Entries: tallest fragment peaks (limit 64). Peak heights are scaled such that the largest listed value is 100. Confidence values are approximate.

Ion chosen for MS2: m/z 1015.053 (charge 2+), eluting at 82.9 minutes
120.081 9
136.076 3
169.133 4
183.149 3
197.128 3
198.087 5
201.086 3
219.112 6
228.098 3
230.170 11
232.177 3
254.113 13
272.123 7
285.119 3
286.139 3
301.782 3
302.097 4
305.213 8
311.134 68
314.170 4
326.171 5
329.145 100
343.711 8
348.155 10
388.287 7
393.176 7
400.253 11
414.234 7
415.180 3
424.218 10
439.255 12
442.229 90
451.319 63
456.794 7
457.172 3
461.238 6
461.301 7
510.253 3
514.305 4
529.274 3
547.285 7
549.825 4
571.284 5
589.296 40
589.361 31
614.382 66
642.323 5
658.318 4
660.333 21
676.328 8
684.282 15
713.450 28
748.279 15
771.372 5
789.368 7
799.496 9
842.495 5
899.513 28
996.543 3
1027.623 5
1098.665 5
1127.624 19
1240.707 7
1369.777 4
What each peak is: y1 +K(tmtpro) (451.32) | y2 +Y (614.38) | y3 +V (713.45) | y4 +E (842.50) | y5 +G (899.51) | y7 +LD (1127.62) | y8 +I (1240.71) | b3 +(ac)-AGT (272.12) | b4 +G (329.15) | b5 +L (442.23) | b6 +F (589.30) | b7 +A (660.33) | b8 +E (789.37) | b3-H2O (254.11) | b4-H2O (311.13) | b5-H2O (424.22) | b6-H2O (571.28) | b7-H2O (642.32) | b8-H2O (771.37) | a5 (414.23) | int(AE) (201.09) | int(FA) (219.11) | int(LDG) (286.14) | int(DGE) (302.10) | int(AEI) (314.17) | int(FAE) (348.16) | int(LDGE) (415.18) | int(LFAE) (461.24) | imm. F (120.08) | imm. Y (136.08) | whole tag (305.21)
Rank 1: (ac)-AGTGLFAEILDGEVYK(tmtpro) (confidence 90%)
PTMs: acetylation on the N-terminus and a TMTpro tag on K16 | Chemical formula: C87[13C]7H146N18[15N]2O29 | Monoisotopic mass: 2028.0740 Da | Share of listed intensity explained: 74% | Backbone bonds with an ion: 12 of 15 | Order not fixed by the main ion series: A1-T3, L10-D11

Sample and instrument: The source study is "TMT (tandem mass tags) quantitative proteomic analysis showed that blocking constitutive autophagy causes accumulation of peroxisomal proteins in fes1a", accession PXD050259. The analysed material came from Arabidopsis thaliana. Sample details: material: seedlings; medium: MS solid medium. Digestion enzyme: trypsin. Acquired on Q Exactive HF with HCD.